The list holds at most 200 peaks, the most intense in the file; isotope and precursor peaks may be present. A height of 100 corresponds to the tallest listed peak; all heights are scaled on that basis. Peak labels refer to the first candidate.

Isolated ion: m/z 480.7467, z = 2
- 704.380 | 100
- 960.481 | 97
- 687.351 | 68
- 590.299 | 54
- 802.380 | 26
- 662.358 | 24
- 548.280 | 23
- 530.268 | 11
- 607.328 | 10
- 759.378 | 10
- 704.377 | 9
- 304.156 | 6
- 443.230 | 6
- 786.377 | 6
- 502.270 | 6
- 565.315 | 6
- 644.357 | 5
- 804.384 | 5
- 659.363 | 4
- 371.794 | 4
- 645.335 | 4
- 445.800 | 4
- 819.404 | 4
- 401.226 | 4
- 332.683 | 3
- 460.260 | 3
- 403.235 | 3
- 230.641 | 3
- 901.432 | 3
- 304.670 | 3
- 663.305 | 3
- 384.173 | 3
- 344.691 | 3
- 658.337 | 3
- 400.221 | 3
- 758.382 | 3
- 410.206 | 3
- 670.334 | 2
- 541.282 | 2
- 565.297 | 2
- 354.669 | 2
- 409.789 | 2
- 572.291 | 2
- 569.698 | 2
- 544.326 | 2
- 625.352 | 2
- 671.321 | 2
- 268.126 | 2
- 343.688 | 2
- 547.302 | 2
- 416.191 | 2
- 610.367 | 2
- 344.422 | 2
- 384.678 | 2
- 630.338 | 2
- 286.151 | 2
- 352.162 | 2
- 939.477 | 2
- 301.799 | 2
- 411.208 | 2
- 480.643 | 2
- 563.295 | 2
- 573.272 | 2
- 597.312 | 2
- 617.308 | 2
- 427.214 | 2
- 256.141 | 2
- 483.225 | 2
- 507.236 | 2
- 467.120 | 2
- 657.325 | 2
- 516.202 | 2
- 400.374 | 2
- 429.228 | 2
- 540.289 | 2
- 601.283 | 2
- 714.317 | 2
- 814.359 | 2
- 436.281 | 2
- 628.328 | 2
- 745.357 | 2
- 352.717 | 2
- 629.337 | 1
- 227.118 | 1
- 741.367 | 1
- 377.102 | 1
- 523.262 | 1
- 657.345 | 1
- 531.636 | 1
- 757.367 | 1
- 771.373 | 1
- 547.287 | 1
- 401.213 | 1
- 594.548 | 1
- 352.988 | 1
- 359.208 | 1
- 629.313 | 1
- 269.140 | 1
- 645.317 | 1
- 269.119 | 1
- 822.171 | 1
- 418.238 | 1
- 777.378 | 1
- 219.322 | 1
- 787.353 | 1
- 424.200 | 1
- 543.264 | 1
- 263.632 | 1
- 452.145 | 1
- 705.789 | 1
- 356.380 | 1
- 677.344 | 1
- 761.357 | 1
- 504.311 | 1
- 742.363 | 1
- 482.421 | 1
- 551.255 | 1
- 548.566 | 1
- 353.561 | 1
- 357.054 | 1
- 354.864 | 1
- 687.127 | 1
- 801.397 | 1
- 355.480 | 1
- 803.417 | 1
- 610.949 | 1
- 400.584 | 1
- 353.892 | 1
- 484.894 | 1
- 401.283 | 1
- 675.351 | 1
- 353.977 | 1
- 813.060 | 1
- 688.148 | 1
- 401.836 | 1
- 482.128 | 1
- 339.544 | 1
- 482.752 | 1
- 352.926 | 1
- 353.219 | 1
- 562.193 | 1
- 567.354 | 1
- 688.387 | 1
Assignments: 286.151 = y2-H2O; 304.156 = y2; 343.688 = y5-H2O(2+); 401.226 = PFR internal; 410.206 = y6(2+); 443.230 = y3-NH3; 460.260 = y3; 483.225 = b4-H2O; 530.268 = PFRE internal; 590.299 = y4-NH3; 607.328 = y4; 629.337 = a5; 657.325 = b5; 687.351 = y5-NH3; 704.380 = y5; 758.382 = a6; 786.377 = b6; 801.397 = y6-H2O; 802.380 = y6-NH3; 819.404 = y6; 960.481 = precursor
Suggested sequence: (ac)-VDPFRER
Chance of being right: 0.99
Modifications: acetylation on the N-terminus; Elemental formula: C42H65N13O13; Mass error: -3.8 ppm; Explained intensity: 61%; Backbone bonds with an ion: 6 of 6; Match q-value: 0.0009; Precursor neutral mass: 959.479 Da

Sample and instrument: Organism of origin: Bos taurus. Conditions of this sample: strain: Holstein (donor dams); material: pooled embryos; setting: developed in vivo; time: 8-12 cell stage. The digesting enzyme was trypsin. Instrument = timsTOF Pro.